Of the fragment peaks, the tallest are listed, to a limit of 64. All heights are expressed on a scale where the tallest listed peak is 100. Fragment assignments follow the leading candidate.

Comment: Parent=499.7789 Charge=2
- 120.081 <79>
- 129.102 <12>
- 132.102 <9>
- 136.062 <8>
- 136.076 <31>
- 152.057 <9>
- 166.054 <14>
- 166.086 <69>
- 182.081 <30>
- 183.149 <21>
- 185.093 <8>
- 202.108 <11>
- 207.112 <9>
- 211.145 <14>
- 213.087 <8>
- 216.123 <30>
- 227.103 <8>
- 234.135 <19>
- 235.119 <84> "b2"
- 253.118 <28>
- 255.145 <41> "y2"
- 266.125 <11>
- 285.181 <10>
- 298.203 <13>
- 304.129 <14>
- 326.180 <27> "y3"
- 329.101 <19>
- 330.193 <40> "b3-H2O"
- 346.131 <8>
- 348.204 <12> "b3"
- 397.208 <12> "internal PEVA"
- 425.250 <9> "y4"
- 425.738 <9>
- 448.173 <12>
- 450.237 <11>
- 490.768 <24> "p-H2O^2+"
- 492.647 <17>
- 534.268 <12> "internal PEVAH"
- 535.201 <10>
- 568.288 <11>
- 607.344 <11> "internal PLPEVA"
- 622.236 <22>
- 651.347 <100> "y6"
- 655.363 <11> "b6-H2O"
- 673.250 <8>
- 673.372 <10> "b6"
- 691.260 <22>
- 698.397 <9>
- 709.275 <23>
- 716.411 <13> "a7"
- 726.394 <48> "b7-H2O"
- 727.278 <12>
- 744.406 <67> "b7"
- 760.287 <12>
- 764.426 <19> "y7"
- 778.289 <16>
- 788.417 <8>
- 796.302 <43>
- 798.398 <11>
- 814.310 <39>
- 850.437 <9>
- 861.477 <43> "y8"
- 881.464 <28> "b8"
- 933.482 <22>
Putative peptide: HPLPEVAHV (confidence 0.99)
Modifications: none
Monoisotopic mass: 997.5345 Da
Explained intensity: 43%
Cleavages seen: 7 of 8
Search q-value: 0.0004
Protein match: Cytochrome c oxidase subunit 4 isoform 1, mitochondrial (COX4I1, P13073)
Position in protein: 44-52
Species: Homo sapiens
Order taken from the database: P4-E5

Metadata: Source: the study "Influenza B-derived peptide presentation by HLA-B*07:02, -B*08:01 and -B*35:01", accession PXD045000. The sample originates from Homo sapiens. The sample: strain: C1R.B*35:01; material: B-lymphoblastoid cells; genotype: transfected with HLA-B*35:01; treatment: uninfected; extract: HLA class I peptides immunopurified with W6/32 antibody; fraction: pool 5. Prep note: protease digestion skipped. The spectra were recorded on Q Exactive.